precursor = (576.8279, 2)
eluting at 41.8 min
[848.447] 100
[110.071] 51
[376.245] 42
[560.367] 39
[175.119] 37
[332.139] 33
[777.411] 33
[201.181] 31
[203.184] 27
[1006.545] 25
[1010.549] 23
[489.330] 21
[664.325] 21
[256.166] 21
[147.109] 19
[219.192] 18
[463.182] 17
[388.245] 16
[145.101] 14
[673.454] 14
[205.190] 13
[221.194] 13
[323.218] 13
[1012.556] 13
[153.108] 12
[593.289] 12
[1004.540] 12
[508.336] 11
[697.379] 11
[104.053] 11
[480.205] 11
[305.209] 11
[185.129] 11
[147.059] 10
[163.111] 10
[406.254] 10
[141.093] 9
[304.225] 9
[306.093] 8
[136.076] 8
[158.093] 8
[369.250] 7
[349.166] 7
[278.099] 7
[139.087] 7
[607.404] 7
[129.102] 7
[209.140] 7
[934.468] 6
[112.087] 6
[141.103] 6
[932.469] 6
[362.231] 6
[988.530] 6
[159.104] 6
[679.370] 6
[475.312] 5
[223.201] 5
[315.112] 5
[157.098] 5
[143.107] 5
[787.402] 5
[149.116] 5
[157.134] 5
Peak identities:
m/z 376.245: b(1)
m/z 560.367: b(3)
m/z 175.119: y(1)
m/z 332.139: y(2)-17
m/z 777.411: y(6)
m/z 489.330: b(2)
m/z 664.325: y(5)
m/z 463.182: y(3)-17
m/z 673.454: b(4)
m/z 593.289: y(4)
m/z 104.053: M immonium
m/z 480.205: y(3)
m/z 158.093: y(1)-17
m/z 349.166: y(2)
m/z 112.087: R-17 immonium
Ranked matches:
1) [iTRAQ8plex]-ALAIMC[Propionamide]R: 90%
Elemental formula: C42[13C]7H89N14[15N]O12S2
Theoretical neutral mass: 1151.6462 Da
Mass error: -4.3 ppm
Share of listed intensity explained: 32%
Cleavages seen: 6 of 6
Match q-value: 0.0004
Residues the ladder does not order: none

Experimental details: Derived from Capra hircus. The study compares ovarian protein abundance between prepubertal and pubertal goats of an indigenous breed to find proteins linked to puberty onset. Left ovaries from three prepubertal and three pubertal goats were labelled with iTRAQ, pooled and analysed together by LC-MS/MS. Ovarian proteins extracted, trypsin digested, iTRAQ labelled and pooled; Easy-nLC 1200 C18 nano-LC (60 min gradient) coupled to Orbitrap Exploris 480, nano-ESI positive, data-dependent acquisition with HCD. Conditions of this sample: strain: Anhui white goat; material: ovary; itraq mix: prepubertal and pubertal ovaries. Proteins were digested with trypsin.